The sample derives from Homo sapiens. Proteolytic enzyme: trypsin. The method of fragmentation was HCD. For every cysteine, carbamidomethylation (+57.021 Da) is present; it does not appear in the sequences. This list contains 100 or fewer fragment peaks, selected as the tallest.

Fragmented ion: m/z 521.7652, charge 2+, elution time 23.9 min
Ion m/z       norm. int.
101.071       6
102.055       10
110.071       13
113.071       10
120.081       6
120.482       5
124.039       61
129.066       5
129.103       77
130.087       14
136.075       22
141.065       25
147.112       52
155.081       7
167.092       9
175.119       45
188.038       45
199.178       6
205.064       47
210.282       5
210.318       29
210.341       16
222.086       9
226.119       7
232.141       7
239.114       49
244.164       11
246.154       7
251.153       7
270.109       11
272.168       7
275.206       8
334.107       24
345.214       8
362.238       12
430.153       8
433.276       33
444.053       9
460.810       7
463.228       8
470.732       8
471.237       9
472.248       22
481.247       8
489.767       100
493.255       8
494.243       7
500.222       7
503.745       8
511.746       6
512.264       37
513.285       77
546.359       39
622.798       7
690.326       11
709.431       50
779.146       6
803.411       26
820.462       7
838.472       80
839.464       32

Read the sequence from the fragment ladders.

A neutral mass of 1041.516 Da follows from the precursor at m/z 521.7652 with charge 2+.

y ladder as read from the C-terminus, with water plus a proton (19.018) as the base:
y1 147.112: +128.094 = K
y2 275.206: +128.094 = K
y3 362.238: +87.032 = S
y4 433.276: +71.038 = A
y5 546.359: +113.083 = L/I
y6 709.431: +163.072 = Y
y7 838.472: +129.041 = E
Taking the last y ion from MH+ leaves 204.05 = possibly G + M(+15.99)

b series, read from the N-terminus, starting from a proton (1.007):
b2 205.064: +204.057 = possibly G + M(+15.99)
b3 334.107: +129.043 = E

Putting the steps together: <204.057>EYLASKK. This is not a full sequence. Read L as L or I.

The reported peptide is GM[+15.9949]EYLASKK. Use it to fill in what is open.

- GM[+15.9949]: calculated 204.057, observed 204.057
Total: 1041.516 Da calculated, 1041.516 Da from the precursor.

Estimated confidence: confident
Peak identities:
147.112 y1
275.206 y2
362.238 y3
433.276 y4
546.359 y5
709.431 y6
838.472 y7
493.255 y8^2+
205.064 b2
334.107 b3
129.103 y1-18
130.087 y1-17
345.214 y3-17
820.462 y7-18
141.065 b2-64
270.109 b3-64
489.767 precursor-64^2+
102.055 immonium E
136.075 immonium Y